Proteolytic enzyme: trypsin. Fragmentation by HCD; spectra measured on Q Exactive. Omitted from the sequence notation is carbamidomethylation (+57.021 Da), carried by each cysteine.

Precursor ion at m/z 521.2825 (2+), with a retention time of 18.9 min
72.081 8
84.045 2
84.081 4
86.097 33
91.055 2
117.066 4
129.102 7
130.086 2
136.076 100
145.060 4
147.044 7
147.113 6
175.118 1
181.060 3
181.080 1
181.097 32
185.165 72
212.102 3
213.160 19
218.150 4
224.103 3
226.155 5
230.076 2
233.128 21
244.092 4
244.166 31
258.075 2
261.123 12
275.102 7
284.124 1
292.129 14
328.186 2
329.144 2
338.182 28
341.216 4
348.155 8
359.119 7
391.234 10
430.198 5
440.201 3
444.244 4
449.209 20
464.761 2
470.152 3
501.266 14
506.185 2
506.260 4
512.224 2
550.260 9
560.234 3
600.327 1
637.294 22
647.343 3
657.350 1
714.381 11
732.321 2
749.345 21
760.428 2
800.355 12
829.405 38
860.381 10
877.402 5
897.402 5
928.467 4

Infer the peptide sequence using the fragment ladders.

Precursor neutral mass is 1040.550 Da (m/z 521.2825, charge state 2+).

y series, C-terminal end first, starting from the mass of water plus a proton (19.018):
y1 147.113: +128.095 = K
y2 218.150: +71.037 = A
y4 444.244: +226.094 = a gap, perhaps E + P
y5 501.266: +57.022 = G
y(n) 657.350: +156.084 = a gap, perhaps R, or G + V
y(n) 714.381: +57.031 = G
y(n) 829.405: +115.024 = D
y(n) 928.467: +99.062 = V
Last y ion to MH+: 113.09 = L/I

Starting from a proton (1.007), the b series reads from the N-terminus:
b2 213.160: +212.153 = a gap, perhaps L/I + V
b3 328.186: +115.026 = D

These steps get as far as LVDG[156.084]G[226.094]AK, leaving the gaps open. L stands for leucine or isoleucine, which have the same mass.

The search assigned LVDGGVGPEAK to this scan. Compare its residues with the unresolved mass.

- GV: calculated 156.090, observed 156.084
- PE: calculated 226.095, observed 226.094
Peptide mass: 1040.550 Da (calculated).

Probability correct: 99%
Peak labels: [(185.17, "a2"), (829.41, "y9"), (86.10, "immonium L/I"), (213.16, "b2"), (501.27, "y5"), (714.38, "y8"), (72.08, "immonium V"), (129.10, "y1-18"), (147.11, "y1"), (84.08, "immonium K-17"), (444.24, "y4"), (928.47, "y10"), (218.15, "y2"), (329.14, "internal VDGG"), (130.09, "y1-17"), (84.05, "immonium E-18"), (328.19, "b3"), (230.08, "internal DGG"), (657.35, "y7"), (284.12, "internal GPE")]